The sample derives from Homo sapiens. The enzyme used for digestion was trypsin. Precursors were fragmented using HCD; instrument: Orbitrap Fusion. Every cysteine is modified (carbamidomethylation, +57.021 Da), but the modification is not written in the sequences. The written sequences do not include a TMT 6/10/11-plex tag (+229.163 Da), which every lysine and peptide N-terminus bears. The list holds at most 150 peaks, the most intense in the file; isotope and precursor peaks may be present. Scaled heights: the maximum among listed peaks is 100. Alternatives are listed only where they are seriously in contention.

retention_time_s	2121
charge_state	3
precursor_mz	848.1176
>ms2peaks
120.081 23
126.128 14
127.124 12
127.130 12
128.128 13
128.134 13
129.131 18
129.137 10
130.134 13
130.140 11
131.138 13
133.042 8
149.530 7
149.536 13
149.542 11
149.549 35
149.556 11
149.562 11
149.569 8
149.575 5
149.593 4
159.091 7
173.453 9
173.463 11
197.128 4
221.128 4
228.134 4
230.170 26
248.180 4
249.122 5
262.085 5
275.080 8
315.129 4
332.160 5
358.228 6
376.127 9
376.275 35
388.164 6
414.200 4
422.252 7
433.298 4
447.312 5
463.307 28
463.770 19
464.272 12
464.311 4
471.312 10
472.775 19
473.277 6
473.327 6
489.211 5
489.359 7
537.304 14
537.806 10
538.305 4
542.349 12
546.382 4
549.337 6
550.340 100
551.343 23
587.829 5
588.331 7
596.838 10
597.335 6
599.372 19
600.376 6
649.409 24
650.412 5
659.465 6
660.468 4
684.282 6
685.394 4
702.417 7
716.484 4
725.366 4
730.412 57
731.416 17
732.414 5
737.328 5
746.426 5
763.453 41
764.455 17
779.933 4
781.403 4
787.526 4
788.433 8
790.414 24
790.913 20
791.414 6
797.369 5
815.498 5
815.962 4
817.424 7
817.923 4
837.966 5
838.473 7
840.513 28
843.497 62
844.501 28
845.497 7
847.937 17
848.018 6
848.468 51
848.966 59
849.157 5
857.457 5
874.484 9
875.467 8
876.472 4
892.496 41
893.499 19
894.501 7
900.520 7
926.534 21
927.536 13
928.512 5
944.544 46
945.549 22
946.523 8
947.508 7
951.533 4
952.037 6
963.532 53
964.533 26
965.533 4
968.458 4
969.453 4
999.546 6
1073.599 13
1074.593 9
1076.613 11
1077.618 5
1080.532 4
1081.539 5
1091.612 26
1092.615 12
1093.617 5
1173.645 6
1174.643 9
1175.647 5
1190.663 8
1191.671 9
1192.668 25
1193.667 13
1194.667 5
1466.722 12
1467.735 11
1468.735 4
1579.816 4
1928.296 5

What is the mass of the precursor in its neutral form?
2541.331 Da, found by subtracting 1.00728 from the m/z and multiplying the difference by 3.

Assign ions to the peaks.
- 376.275: y1 +K
- 463.307: y2 +S
- 550.340: y3 +S
- 649.409: y4 +V
- 763.453: y5 +N
- 892.496: y6 +E
- 963.532: y7 +A
- 1076.613: y8 +L
- 1190.663: y9 +N
- 358.228: b1 +Q
- 471.312: b2 +L
- 542.349: b3 +A
- 599.372: b4 +G
- 730.412: b5 +M
- 843.497: b6 +I
- 944.544: b7 +T
- 1091.612: b8 +F
- 1192.668: b9 +T
- 1466.722: b11 +CN
- 1579.816: b12 +L
- 746.426: y5-NH3
- 874.484: y6-H2O
- 875.467: y6-NH3
- 926.534: b7-H2O
- 1073.599: b8-H2O
- 1174.643: b9-H2O
- 702.417: a5
- 815.498: a6
- 221.128: int TF-CO
- 228.134: int NL
- 249.122: int TF
- 262.085: int TC
- 275.080: int CN
- 315.129: int AEN
- 376.127: int TCN
- 388.164: int CNL
- 414.200: int AENV
- 489.211: int TCNL
- 120.081: immonium F
- 133.042: immonium C(cam)
- 230.170: tag ion
- 126.128: reporter
- 127.124: reporter
- 127.130: reporter
- 128.128: reporter
- 128.134: reporter
- 129.131: reporter
- 129.137: reporter
- 130.134: reporter
- 130.140: reporter
- 131.138: reporter
- 464.311: y2+i
- 551.343: y3+i
- 600.376: b4+i
- 650.412: y4+i
- 731.416: b5+i
- 732.414: b5+2i
- 764.455: y5+i
- 844.501: b6+i
- 845.497: b6+2i
- 876.472: y6-NH3+i
- 893.499: y6+i
- 894.501: y6+2i
- 927.536: b7-H2O+i
- 945.549: b7+i
- 964.533: y7+i
- 965.533: y7+2i
- 1074.593: b8-H2O+i
- 1077.618: y8+i
- 1092.615: b8+i
- 1093.617: b8+2i
- 1175.647: b9-H2O+i
- 1191.671: y9+i
- 1193.667: b9+i
- 1194.667: b9+2i
- 1467.735: b11+i
- 1468.735: b11+2i

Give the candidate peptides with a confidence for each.
QLAGMITFTCNLAENVSSK [very strong, 99%]

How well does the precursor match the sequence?
That is an error of -1.1 ppm, since the calculated m/z is 848.1185.

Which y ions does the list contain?
y1, y2, y3, y4, y5, y6, y7, y8 and y9.